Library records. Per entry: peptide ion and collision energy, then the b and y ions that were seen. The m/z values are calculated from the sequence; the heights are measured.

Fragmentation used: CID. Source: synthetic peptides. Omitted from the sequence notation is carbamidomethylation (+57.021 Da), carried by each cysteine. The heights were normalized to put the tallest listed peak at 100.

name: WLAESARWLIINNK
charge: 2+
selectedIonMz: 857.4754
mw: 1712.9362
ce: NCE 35
mass_to_charge: [261.156, 300.171, 371.208, 375.199, 488.283, 500.250, 557.296, 564.338, 601.367, 607.854, 613.838, 658.320, 670.380, 672.375, 707.894, 714.451, 727.401, 764.436, 784.423, 814.421, 900.530, 1000.500, 1056.631, 1113.584, 1127.668, 1214.700, 1226.668, 1339.752, 1343.743, 1414.780, 1453.795, 1567.838]
h: [5, 5, 3, 24, 32, 3, 5, 1, 26, 5, 7, 2, 2, 4, 21, 7, 6, 5, 7, 22, 7, 14, 5, 61, 6, 12, 100, 79, 5, 12, 23, 7]
ann: ["y(2)", "b(2)", "b(3)", "y(3)", "y(4)", "b(4)", "b(9)++", "y(9)++", "y(5)", "y(10)++", "b(10)++", "b(6)", "b(11)++", "y(11)++", "y(12)++", "y(6)", "b(12)++", "y(13)++", "b(13)++", "b(7)", "y(7)", "b(8)", "y(8)", "b(9)", "y(9)", "y(10)", "b(10)", "b(11)", "y(11)", "y(12)", "b(12)", "b(13)"]

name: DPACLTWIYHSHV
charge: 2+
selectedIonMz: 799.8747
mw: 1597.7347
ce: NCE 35
mass_to_charge: [255.145, 284.124, 342.177, 444.155, 479.236, 557.239, 629.290, 642.299, 658.286, 693.835, 741.335, 742.361, 755.383, 844.366, 941.463, 957.450, 1042.510, 1120.513, 1155.595, 1257.572, 1315.625, 1344.604, 1386.662]
h: [2, 2, 4, 5, 6, 8, 2, 23, 20, 10, 21, 100, 17, 7, 17, 12, 23, 5, 11, 4, 5, 2, 1]
ann: ["y(2)", "b(3)", "y(3)", "b(4)", "y(4)", "b(5)", "b(10)++", "y(5)", "b(6)", "y(11)++", "b(12)++", "y(12)++", "y(6)", "b(7)", "y(7)", "b(8)", "y(8)", "b(9)", "y(9)", "b(10)", "y(10)", "b(11)", "y(11)"]

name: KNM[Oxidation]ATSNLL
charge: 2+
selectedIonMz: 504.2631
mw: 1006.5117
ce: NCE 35
mass_to_charge: [243.145, 245.186, 359.229, 382.174, 390.181, 438.716, 446.261, 461.218, 547.309, 562.265, 618.346, 649.297, 763.340, 876.424]
h: [2, 5, 2, 4, 3, 100, 9, 6, 5, 12, 3, 3, 13, 21]
ann: ["b(2)", "y(2)", "y(3)", "b(7)++", "b(3)", "b(8)++", "y(4)", "b(4)", "y(5)", "b(5)", "y(6)", "b(6)", "b(7)", "b(8)"]

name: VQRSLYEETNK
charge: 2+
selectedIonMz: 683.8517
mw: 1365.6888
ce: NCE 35
mass_to_charge: [228.134, 261.156, 292.679, 362.203, 384.235, 438.732, 471.267, 491.246, 492.238, 503.254, 553.777, 584.352, 610.799, 620.289, 634.318, 747.415, 783.352, 876.457, 896.436, 983.468, 1005.500, 1106.548, 1139.569, 1220.591]
h: [5, 13, 3, 36, 15, 5, 13, 36, 8, 5, 8, 36, 18, 46, 23, 59, 18, 90, 5, 15, 100, 51, 3, 36]
ann: ["b(2)", "y(2)", "b(5)++", "y(3)", "b(3)", "b(7)++", "b(4)", "y(4)", "y(8)++", "b(8)++", "b(9)++", "b(5)", "b(10)++", "y(5)", "y(10)++", "b(6)", "y(6)", "b(7)", "y(7)", "y(8)", "b(8)", "b(9)", "y(9)", "b(10)"]

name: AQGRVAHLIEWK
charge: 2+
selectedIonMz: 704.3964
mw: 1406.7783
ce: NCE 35
mass_to_charge: [333.192, 360.699, 413.226, 417.241, 462.235, 473.783, 512.294, 538.304, 575.319, 576.338, 583.331, 604.849, 631.344, 668.878, 688.403, 720.390, 825.462, 833.474, 896.499, 946.558, 995.567, 1075.601, 1208.690, 1261.680]
h: [41, 7, 5, 17, 15, 23, 4, 100, 22, 9, 16, 4, 50, 4, 17, 20, 10, 30, 4, 62, 3, 86, 2, 6]
ann: ["y(2)", "b(7)++", "b(4)", "b(8)++", "y(3)", "b(9)++", "b(5)", "b(10)++", "y(4)", "y(9)++", "b(6)", "y(10)++", "b(11)++", "y(11)++", "y(5)", "b(7)", "y(6)", "b(8)", "y(7)", "b(9)", "y(8)", "b(10)", "y(10)", "b(11)"]

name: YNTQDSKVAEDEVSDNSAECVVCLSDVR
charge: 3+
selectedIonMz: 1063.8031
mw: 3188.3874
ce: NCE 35
mass_to_charge: [389.214, 476.246, 507.220, 589.330, 622.247, 654.308, 690.799, 709.279, 740.334, 749.361, 754.845, 783.850, 812.359, 837.374, 841.363, 848.429, 855.875, 898.384, 905.409, 936.442, 941.901, 947.498, 969.930, 977.419, 1007.479, 1027.444, 1041.940, 1091.965, 1107.529, 1121.956, 1127.484, 1136.522, 1171.490, 1177.018, 1221.024, 1236.571, 1241.065, 1251.549, 1284.581, 1301.039, 1307.608, 1342.095, 1357.581, 1380.591, 1394.640, 1401.097, 1406.124, 1456.648, 1458.611, 1479.660, 1508.145, 1508.683, 1513.669, 1566.692, 1623.710, 1681.719, 1710.742, 1795.762, 1953.831]
h: [9, 21, 1, 17, 6, 1, 6, 3, 4, 100, 3, 3, 1, 6, 8, 71, 14, 6, 5, 13, 8, 25, 10, 9, 12, 5, 28, 3, 40, 6, 3, 9, 22, 3, 12, 26, 2, 7, 17, 11, 20, 5, 21, 6, 13, 4, 2, 6, 16, 15, 4, 25, 1, 3, 4, 4, 8, 3, 1]
ann: ["y(3)", "y(4)", "b(4)", "y(5)", "b(5)", "y(11)++", "b(12)++", "b(6)", "b(13)++", "y(6)", "y(13)++", "b(14)++", "y(14)++", "b(7)", "b(15)++", "y(7)", "y(15)++", "b(16)++", "y(16)++", "b(8)", "b(17)++", "y(8)", "y(17)++", "b(18)++", "b(9)", "y(18)++", "b(19)++", "y(19)++", "y(9)", "b(20)++", "y(20)++", "b(10)", "b(21)++", "y(21)++", "b(22)++", "y(10)", "y(22)++", "b(11)", "y(23)++", "b(23)++", "y(11)", "y(24)++", "b(24)++", "b(12)", "y(12)", "b(25)++", "y(25)++", "y(26)++", "b(26)++", "b(13)", "b(27)++", "y(13)", "y(27)++", "b(14)", "y(14)", "b(15)", "y(15)", "b(16)", "b(18)"]

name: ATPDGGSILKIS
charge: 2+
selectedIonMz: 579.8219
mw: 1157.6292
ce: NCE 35
mass_to_charge: [219.134, 347.229, 385.172, 460.313, 470.759, 493.779, 527.301, 699.331, 774.472, 812.415, 940.510, 986.552, 1053.594]
h: [3, 4, 2, 2, 6, 100, 12, 1, 2, 4, 10, 8, 1]
ann: ["y(2)", "y(3)", "b(4)", "y(4)", "b(10)++", "y(10)++", "b(11)++", "b(8)", "y(8)", "b(9)", "b(10)", "y(10)", "b(11)"]